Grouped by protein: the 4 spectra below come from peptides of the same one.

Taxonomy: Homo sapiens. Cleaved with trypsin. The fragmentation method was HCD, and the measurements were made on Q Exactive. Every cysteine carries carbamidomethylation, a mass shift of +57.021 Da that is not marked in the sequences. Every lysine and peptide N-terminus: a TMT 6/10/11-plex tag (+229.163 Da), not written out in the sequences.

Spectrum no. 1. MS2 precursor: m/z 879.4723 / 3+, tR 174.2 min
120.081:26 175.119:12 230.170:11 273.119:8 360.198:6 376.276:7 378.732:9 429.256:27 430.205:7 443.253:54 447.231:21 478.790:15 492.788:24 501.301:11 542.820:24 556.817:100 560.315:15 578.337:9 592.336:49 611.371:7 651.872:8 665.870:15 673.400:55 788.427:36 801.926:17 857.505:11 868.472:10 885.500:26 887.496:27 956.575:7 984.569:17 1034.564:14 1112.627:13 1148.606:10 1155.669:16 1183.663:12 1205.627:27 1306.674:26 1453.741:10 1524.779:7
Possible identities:
- REIQEVQAFTGNFVDLISGQR (0.99)
Marked peaks: immonium F at 120.081, y1 at 175.119, cleaved tag at 230.170, int(TGN) at 273.119, y3 at 360.198, b4(2+) at 378.732, y4-NH3 at 430.205, b5(2+) at 443.253, y4 at 447.231, b6(2+) at 492.788, b7(2+) at 556.817, y5 at 560.315, b8(2+) at 592.336, b3-NH3 at 611.371, b9(2+) at 665.870, y6 at 673.400, y7 at 788.427, b12(2+) at 801.926, a5 at 857.505, b5-NH3 at 868.472, b5 at 885.500, y8 at 887.496, a6 at 956.575, b6 at 984.569, y9 at 1034.564, b7 at 1112.627, y10 at 1148.606, a8 at 1155.669, b8 at 1183.663, y11 at 1205.627, y12 at 1306.674, y13 at 1453.741, y14 at 1524.779

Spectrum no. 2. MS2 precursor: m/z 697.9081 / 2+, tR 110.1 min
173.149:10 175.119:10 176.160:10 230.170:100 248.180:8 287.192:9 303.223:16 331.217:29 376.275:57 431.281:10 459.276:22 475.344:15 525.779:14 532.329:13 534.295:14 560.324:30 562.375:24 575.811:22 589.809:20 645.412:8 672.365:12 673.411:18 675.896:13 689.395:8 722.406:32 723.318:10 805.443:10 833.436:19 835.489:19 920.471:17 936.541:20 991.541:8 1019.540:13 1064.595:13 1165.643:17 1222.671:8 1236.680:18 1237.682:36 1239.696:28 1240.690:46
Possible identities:
- TQTLCSVK (0.99)
Marked peaks: cleaved tag at 230.170, a1 at 303.223, b1 at 331.217, y1 at 376.275, a2 at 431.281, b2 at 459.276, y2 at 475.344, a3 at 532.329, b3 at 560.324, y3 at 562.375, a4 at 645.412, b4 at 673.411, p-NH3(2+) at 689.395, y4 at 722.406, a5 at 805.443, b5 at 833.436, y5 at 835.489, b6 at 920.471, y6 at 936.541, a7 at 991.541, b7 at 1019.540, y7 at 1064.595

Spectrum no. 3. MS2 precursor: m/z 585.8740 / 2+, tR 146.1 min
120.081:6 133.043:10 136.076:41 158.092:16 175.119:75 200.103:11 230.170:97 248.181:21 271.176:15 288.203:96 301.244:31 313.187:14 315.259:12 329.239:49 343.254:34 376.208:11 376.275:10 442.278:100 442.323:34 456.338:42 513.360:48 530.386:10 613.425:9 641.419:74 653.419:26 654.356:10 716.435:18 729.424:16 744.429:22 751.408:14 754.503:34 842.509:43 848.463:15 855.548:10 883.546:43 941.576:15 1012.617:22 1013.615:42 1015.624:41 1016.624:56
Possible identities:
- VIAQLEIR (0.99)
Marked peaks: y1-NH3 at 158.092, y1 at 175.119, int(AQ) at 200.103, cleaved tag at 230.170, y2-NH3 at 271.176, y2 at 288.203, a1 at 301.244, int(IAQ) at 313.187, b1 at 329.239, b2 at 442.323, b3 at 513.360, a4 at 613.425, b4 at 641.419, y6 at 729.424, b5 at 754.503, y7 at 842.509, a6 at 855.548, b6 at 883.546
Looks chimeric with: LLQCYPPPDPAVR [z=3] - y4 at 442.278, b2 at 456.338, y6 at 654.356, b4 at 744.429, y7 at 751.408, y8 at 848.463

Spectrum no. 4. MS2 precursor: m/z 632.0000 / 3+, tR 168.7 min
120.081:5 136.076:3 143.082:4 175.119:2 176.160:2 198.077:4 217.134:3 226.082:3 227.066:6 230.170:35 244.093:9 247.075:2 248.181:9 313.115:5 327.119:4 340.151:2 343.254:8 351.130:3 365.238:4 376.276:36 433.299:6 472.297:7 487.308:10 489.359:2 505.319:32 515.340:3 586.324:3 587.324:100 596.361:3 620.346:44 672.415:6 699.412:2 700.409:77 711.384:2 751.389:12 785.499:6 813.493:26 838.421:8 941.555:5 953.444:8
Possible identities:
- LEDLLQDSMDEK (0.99)
Marked peaks: cleaved tag at 230.170, int(QD) at 244.093, int(MD) at 247.075, b1 at 343.254, y1 at 376.276, b2 at 472.297, y2-H2O at 487.308, y2 at 505.319, b3 at 587.324, y3 at 620.346, a4 at 672.415, b4 at 700.409, y4 at 751.389, a5 at 785.499, b5 at 813.493, y5 at 838.421, b6 at 941.555, y6 at 953.444

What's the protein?
Microtubule-actin cross-linking factor 1, isoforms 1/2/3/4/5 (MACF1, Q9UPN3).